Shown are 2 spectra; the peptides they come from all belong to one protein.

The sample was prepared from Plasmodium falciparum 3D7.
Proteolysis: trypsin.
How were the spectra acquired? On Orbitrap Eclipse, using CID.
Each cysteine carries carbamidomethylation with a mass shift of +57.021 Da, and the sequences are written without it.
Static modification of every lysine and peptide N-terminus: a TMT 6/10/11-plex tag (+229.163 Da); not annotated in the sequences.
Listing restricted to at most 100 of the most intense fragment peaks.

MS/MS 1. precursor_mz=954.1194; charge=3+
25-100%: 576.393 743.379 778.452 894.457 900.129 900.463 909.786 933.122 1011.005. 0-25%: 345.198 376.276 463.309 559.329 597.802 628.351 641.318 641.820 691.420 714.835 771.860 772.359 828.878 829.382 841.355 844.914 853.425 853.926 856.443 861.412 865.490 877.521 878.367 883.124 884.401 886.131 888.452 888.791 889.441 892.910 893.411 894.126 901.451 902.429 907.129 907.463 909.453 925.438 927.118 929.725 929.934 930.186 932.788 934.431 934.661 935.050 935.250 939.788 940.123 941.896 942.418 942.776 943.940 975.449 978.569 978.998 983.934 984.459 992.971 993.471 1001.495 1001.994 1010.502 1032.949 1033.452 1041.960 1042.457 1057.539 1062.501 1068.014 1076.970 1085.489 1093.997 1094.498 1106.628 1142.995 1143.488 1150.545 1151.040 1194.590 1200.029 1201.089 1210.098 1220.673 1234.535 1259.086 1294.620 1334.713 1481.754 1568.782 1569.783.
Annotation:
376.276: y1 +K
463.309: y2 +S
576.393: y3 +I
691.420: y4 +D
778.452: y5 +S
877.521: y6 +V
978.569: y7 +T
1106.628: y8 +Q
1220.673: y9 +N
1334.713: y10 +N
1481.754: y11 +M[+15.9949]
1568.782: y12 +S
853.425: y13++ +H
1010.502: y16++ +SLN
1068.014: y17++ +D
345.198: b1 +D
559.329: b3 +TL
841.355: b5 +S[+79.9663]D
941.896: b14++
1041.960: b16++ +TV
1142.995: b18++ +SD
844.914: y13-NH3++
1001.495: y16-H2O++
1001.994: y16-NH3++
628.351: b4-H3PO4
743.379: b5-H3PO4
1057.539: b8-H3PO4
1194.590: b9-H3PO4
597.802: b9-H3PO4++
641.318: b10-H3PO4++
714.835: b11-H3PO4++
771.860: b12-H3PO4++
828.878: b13-H3PO4++
892.910: b14-H3PO4++
992.971: b16-H3PO4++
1032.949: b16-H2O++
1033.452: b16-NH3++
1093.997: b18-H3PO4++
1150.545: b19-H3PO4++
1234.535: b20-NH3++
932.788: p-CH4SO+++
641.820: b10-H3PO4++ isotope
829.382: b13-H3PO4++ isotope
853.926: y13++ isotope
893.411: b14-H3PO4++ isotope
933.122: p-CH4SO+++ isotope
993.471: b16-H3PO4++ isotope
1011.005: y16++ isotope
1042.457: b16++ isotope
1094.498: b18-H3PO4++ isotope
1569.783: y12 isotope
Rank 1: DTLS[+79.9663]DSLNHSM[+15.9949]NNQTVSDISK, 0.95

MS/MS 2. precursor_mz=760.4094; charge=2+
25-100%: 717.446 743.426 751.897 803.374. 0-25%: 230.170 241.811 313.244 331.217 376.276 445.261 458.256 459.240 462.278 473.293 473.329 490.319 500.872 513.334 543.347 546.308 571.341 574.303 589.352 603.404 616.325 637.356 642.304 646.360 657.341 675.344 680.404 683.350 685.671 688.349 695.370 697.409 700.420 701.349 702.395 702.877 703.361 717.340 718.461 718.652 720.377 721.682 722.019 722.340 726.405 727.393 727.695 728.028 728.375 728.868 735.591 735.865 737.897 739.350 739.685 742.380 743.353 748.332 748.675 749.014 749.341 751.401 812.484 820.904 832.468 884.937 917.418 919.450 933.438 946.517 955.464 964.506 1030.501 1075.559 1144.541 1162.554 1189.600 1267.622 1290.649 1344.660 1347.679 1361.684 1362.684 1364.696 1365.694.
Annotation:
376.276: y1 +K
490.319: y2 +N
603.404: y3 +I
717.446: y4 +N
832.468: y5 +D
946.517: y6 +N
1075.559: y7 +E
1189.600: y8 +N
331.217: b1 +T
445.261: b2 +N
574.303: b3 +E
688.349: b4 +N
803.374: b5 +D
917.418: b6 +N
1030.501: b7 +I
1144.541: b8 +N
473.293: y2-NH3
700.420: y4-NH3
546.308: a3
751.401: p-H2O++
751.897: p-NH3++
230.170: intact tag
Rank 1: TNENDNINK, 0.99

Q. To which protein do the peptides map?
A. TOM1-like protein, putative (PF3D7_1307700, Q8IEN8).

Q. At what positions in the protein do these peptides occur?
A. TNENDNINK (646-654), DTLSDSLNHSMNNQTVSDISK (787-807).

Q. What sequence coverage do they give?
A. covered=30; length=1235 residues; coverage=2%